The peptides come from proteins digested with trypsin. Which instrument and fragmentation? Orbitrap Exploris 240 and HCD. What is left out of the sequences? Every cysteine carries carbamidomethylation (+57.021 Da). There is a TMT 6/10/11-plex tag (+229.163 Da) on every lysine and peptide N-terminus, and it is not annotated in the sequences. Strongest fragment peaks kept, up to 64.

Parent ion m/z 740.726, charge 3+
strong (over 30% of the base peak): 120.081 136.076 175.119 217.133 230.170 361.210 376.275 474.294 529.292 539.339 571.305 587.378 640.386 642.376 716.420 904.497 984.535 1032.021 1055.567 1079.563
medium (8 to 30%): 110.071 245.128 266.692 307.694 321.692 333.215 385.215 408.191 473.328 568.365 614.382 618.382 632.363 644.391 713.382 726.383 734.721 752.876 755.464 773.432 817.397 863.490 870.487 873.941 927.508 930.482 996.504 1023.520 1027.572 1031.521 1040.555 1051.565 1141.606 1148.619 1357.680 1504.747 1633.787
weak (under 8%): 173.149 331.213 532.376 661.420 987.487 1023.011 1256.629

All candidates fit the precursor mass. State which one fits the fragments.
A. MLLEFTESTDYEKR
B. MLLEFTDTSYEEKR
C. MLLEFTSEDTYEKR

MLLEFTDTSYEEKR, choice B.

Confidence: high
Identified fragments: Imm-F 120.081, Imm-Y 136.076, y1 175.119, cleaved tag 230.170, y2++ 266.692, y3++ 331.213, a1 333.215, b1 361.210, b2 474.294, y2 532.376, y7++ 571.305, b3 587.378, y3-NH3 644.391, y3 661.420, b4 716.420, p-H2O+++ 734.721, y10++ 752.876, y4-NH3 773.432, y11++ 817.397, b5 863.490, y12++ 873.941, y13++ 930.482, b13++ 1023.520, y6 1040.555, a7 1051.565, b7 1079.563, y7 1141.606, y8 1256.629, y9 1357.680, y10 1504.747, y11 1633.787